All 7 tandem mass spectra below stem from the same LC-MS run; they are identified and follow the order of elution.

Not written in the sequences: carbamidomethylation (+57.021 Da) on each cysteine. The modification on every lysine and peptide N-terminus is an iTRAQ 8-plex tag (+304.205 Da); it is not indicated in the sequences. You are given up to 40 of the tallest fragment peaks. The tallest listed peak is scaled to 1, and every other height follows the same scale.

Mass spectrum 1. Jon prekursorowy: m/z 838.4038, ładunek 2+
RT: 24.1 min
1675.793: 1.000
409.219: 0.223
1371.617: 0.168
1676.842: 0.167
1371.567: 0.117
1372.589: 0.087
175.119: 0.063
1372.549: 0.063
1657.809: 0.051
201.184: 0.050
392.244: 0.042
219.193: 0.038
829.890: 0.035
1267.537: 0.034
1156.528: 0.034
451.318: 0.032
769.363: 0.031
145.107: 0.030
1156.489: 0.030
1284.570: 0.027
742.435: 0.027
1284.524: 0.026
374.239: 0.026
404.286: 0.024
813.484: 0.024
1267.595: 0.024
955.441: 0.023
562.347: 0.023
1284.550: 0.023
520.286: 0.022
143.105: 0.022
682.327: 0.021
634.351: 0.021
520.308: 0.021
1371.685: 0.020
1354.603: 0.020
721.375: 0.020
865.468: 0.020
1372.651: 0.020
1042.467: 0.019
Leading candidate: SQNSWSTGDSFR
ID confidence: 99%
Precursor mass error: +1.5 ppm; Bonds covered: 9 of 11; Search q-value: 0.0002; Source protein: Lamin B2 (LMNB2, A0ABI7YKX7); Position in protein: 633-644; Measured neutral mass: 1674.793 Da; Order not shown by the fragments: T7-D9
Ions assigned: 409.219 y3; 175.119 y1; 392.244 b1; 829.890 precursor-NH3^2; 1267.537 y11-NH3; 769.363 y7; 1156.489 y10; 1284.570 y11; 1267.595 b9; 955.441 y8; 682.327 y6; 634.351 b3; 520.308 b2; 1354.603 b10; 721.375 b4; 1042.467 y9

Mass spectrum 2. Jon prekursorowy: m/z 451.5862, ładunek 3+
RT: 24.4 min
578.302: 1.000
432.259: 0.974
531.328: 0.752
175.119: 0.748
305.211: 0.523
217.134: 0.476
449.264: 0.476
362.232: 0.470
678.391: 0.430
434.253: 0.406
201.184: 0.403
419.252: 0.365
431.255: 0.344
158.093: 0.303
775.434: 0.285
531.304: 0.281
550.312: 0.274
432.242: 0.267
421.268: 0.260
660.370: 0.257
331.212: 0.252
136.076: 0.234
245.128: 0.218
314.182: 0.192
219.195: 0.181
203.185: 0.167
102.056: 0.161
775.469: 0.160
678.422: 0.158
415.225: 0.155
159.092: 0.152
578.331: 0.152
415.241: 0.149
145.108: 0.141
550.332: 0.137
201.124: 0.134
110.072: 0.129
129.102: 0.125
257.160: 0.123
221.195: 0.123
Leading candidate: GSEPFVTGVR
ID confidence: 99%
Precursor mass error: -2.6 ppm; Bonds covered: 8 of 9; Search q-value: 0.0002; Source protein: SEC24 homolog C, COPII coat complex component (SEC24C, A0ABI7ZV11); Position in protein: 366-375; Measured neutral mass: 1351.737 Da; Order not shown by the fragments: G8-V9
Ions assigned: 578.302 b3; 432.259 y4; 531.328 y5; 175.119 y1; 305.211 cleaved tag; 217.134 int. PF-CO; 449.264 b2; 362.232 b1; 678.391 y6; 431.255 b2-H2O; 158.093 y1-NH3; 775.434 y7; 550.312 a3; 421.268 a2; 660.370 y6-H2O; 331.212 y3; 245.128 int. PF; 314.182 y3-NH3; 102.056 immonium E; 415.225 y4-NH3; 201.124 int. VT; 257.160 y2-NH3

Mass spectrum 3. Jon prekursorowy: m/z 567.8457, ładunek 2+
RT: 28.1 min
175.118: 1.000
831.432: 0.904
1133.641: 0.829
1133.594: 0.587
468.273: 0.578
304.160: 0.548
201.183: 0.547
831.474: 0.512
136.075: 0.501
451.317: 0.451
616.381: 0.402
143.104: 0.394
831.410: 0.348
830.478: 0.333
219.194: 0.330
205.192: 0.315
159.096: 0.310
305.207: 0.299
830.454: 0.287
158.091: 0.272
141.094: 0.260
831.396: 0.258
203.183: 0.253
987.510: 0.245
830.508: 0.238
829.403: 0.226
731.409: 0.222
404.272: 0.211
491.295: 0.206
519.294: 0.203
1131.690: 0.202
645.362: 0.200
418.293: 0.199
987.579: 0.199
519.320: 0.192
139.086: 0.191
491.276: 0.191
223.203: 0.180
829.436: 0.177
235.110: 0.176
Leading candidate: VDTILNR
ID confidence: 85%
Precursor mass error: +5.0 ppm; Bonds covered: 3 of 6; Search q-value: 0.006; Source protein: Collagen type VI alpha 3 chain (COL6A3, A0ABI7X184); Position in protein: 1656-1662; Measured neutral mass: 1133.677 Da; Order not shown by the fragments: T3-N6
Ions assigned: 175.118 y1; 616.381 y5; 158.091 y1-NH3; 731.409 y6

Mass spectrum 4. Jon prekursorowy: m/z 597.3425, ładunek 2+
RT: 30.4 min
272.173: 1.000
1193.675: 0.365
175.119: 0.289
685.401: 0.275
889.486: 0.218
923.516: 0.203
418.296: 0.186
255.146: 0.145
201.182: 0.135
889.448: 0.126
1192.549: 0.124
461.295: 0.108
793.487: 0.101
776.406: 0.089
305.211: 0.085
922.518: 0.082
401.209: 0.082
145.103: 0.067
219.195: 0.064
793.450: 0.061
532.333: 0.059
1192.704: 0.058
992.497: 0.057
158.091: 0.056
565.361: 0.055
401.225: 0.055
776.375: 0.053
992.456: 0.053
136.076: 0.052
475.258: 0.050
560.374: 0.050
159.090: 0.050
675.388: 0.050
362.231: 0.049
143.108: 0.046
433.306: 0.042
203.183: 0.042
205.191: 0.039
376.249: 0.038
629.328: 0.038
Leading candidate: LFIDEPR
ID confidence: 99%
Precursor mass error: -4.5 ppm; Bonds covered: 5 of 6; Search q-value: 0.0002; Source protein: Alanine--tRNA ligase (AARS1, A0ABI7WAV0); Position in protein: 591-597; Measured neutral mass: 1192.670 Da; Order not shown by the fragments: I3-D4
Ions assigned: 272.173 y2; 175.119 y1; 418.296 b1; 255.146 y2-NH3; 793.487 b4; 776.406 y6; 305.211 cleaved tag; 922.518 b5; 401.209 y3; 158.091 y1-NH3; 565.361 b2; 629.328 y5

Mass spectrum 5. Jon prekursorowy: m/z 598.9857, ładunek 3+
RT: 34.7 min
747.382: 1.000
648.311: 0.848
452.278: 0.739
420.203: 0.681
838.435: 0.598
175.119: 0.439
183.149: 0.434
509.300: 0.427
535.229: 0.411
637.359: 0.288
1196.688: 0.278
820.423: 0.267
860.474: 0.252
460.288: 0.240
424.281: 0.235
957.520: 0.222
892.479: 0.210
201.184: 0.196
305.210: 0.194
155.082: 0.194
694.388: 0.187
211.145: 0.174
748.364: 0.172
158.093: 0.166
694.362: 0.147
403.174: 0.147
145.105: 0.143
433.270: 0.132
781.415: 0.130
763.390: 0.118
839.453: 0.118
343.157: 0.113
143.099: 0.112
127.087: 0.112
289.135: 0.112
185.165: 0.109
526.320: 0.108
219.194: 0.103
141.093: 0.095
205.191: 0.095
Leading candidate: FGQGSGPIVLDNMR
ID confidence: 99%
Precursor mass error: -2.7 ppm; Bonds covered: 12 of 13; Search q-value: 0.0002; Source protein: SRCR domain-containing protein (A0ABI7X6W6); Position in protein: 284-297; Measured neutral mass: 1793.935 Da; Order not shown by the fragments: N12-M13
Ions assigned: 747.382 y6; 648.311 y5; 452.278 b1; 420.203 y3; 838.435 b6; 175.119 y1; 183.149 int. PI-CO; 509.300 b2; 535.229 y4; 637.359 b3; 820.423 b6-H2O; 860.474 y7; 424.281 a1; 957.520 y8; 305.210 cleaved tag; 155.082 int. GP; 694.388 b4; 211.145 int. PI; 158.093 y1-NH3; 403.174 y3-NH3; 781.415 b5; 127.087 int. GP-CO; 289.135 y2-NH3

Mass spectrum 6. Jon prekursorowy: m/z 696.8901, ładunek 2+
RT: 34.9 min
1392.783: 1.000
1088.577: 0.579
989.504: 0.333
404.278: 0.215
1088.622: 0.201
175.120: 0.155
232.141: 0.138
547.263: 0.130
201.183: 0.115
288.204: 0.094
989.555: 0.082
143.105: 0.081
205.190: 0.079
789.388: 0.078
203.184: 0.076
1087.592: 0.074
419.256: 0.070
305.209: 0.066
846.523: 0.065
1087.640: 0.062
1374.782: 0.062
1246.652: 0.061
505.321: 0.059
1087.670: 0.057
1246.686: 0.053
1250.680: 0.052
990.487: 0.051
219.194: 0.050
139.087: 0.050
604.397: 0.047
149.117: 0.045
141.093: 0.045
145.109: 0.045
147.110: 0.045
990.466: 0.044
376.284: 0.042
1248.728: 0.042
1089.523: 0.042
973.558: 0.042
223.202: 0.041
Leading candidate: VTVLEWEGR
ID confidence: 99%
Precursor mass error: -4.2 ppm; Bonds covered: 6 of 8; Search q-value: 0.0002; Source protein: Gamma-glutamylaminecyclotransferase (GGACT, A0ABI7WN98); Position in protein: 197-205; Measured neutral mass: 1391.766 Da; Order not shown by the fragments: L4-E5, W6-E7
Ions assigned: 1392.783 precursor; 989.504 y8; 404.278 b1; 175.120 y1; 232.141 y2; 547.263 y4; 789.388 y6; 846.523 b5; 505.321 b2; 604.397 b3; 376.284 a1

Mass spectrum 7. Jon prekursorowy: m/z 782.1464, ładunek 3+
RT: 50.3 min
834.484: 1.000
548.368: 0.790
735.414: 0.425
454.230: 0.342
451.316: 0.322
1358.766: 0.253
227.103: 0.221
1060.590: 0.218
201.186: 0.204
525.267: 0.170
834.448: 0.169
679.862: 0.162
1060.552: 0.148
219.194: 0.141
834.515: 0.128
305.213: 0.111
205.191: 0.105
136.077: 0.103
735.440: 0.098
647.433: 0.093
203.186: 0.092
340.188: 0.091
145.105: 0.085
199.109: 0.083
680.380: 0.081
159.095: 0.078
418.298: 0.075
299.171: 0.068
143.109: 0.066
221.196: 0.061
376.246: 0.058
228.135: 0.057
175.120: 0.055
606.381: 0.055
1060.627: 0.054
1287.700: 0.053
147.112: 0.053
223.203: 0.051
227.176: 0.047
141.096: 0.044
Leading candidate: TSLEVPEINALLLVPK
ID confidence: 99%
Precursor mass error: -2.8 ppm; Bonds covered: 9 of 15; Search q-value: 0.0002; Source protein: THO complex 6 (THOC6, A0ABI7WWH8); Position in protein: 122-137; Measured neutral mass: 2343.417 Da; Order not shown by the fragments: T1-L3, P6-E7, I8-N9
Ions assigned: 834.484 b5; 548.368 y2; 735.414 b4; 454.230 int. PEIN; 451.316 y1; 1358.766 b10; 227.103 int. PE; 1060.590 b7; 525.267 int. PEINA; 305.213 cleaved tag; 647.433 y3; 340.188 int. PEI; 299.171 int. INA; 228.135 int. IN; 606.381 b3; 1287.700 b9; 227.176 int. LL

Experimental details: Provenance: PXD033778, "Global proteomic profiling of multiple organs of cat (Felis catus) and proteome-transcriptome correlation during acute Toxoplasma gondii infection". Sample species: Felis catus. Conditions of this sample: time: 7 days post-infection. Proteins were cut into peptides with trypsin. The instrument used was TripleTOF 5600.